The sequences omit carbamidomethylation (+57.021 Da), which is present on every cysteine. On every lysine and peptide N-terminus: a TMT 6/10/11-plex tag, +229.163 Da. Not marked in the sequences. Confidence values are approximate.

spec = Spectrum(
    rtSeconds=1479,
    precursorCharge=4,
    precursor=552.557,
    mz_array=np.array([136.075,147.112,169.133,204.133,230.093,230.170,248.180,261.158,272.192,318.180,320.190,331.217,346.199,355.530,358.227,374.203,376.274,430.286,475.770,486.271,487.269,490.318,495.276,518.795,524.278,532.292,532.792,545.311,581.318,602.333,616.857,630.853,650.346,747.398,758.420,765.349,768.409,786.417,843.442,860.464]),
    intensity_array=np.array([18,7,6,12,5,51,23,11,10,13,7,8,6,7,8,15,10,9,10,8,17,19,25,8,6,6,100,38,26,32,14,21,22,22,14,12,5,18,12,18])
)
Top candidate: RELHGQNPVVTPCNK (99%)
Molecular formula: C89[13C]8H161N27[15N]2O27S | Calculated mass: 2206.2047 Da | Cleavages seen: 8 of 14 | Taxon: Homo sapiens | Neutral mass: 2206.199 Da | Residues the ladder does not order: R1-Q6, V10-T11
Peak labels: cleaved tag 230.17; b7^3+ 355.53; y4^2+ 374.20; y1 376.27; b6^2+ 475.77; y2 490.32; b7-NH3^2+ 524.28; b7^2+ 532.79; b8^2+ 581.32; b9^2+ 630.85; y3 650.35; y4 747.40

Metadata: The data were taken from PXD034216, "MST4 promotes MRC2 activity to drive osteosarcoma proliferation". The sample comes from Homo sapiens. Sample details: strain: SaOS-2; material: osteosarcoma cells; tmt mix: MST4 overexpression and empty vector control, three replicates each. The protease here was trypsin. The instrument was Orbitrap Fusion, and the fragmentation method was HCD.